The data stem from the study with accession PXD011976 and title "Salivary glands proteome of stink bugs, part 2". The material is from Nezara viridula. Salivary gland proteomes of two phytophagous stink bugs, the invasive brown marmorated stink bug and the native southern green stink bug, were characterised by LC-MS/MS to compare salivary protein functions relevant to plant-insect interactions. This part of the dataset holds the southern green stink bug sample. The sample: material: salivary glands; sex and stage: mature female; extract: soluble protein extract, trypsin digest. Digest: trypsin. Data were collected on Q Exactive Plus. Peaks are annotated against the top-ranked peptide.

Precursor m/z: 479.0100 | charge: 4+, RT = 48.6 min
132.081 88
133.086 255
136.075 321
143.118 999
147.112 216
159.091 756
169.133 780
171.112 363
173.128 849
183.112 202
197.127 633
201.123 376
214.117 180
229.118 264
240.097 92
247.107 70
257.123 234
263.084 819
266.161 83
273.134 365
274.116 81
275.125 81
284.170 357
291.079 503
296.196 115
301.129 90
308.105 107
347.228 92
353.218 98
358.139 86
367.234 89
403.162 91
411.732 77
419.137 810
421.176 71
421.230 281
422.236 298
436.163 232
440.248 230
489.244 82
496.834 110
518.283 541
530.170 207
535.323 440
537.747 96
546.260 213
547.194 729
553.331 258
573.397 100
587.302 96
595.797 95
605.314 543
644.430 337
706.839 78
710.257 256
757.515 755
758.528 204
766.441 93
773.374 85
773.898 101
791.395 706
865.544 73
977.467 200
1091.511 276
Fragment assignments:
147.112 y1
284.170 y2
421.230 y3
518.283 y4
605.314 y5
791.395 y6
977.467 y7
489.244 y7++
1091.511 y8
546.260 y8++
595.797 y9++
773.898 y13++
171.112 b2
367.234 b4
266.161 y2-H2O
587.302 y5-H2O
773.374 y6-H2O
537.747 y8-NH3++
143.118 a2
296.196 int VPV
353.218 int PVVG
440.248 int PVVGS
553.331 int PVVGSI
159.091 Imm-W
Interpretation: AVPVVGSIVNWWSPHHK
Probability: 99%
Modified residues: none
Molecular formula: C91H133N25O21
Calculated monoisotopic mass: 1912.0108 Da
Cleavages seen: 11 of 16
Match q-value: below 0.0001
Taxon: Nezara viridula
Precursor neutral mass: 1912.011 Da
Residues whose order the peaks leave open: A1-V2, P3-V4, V5-I8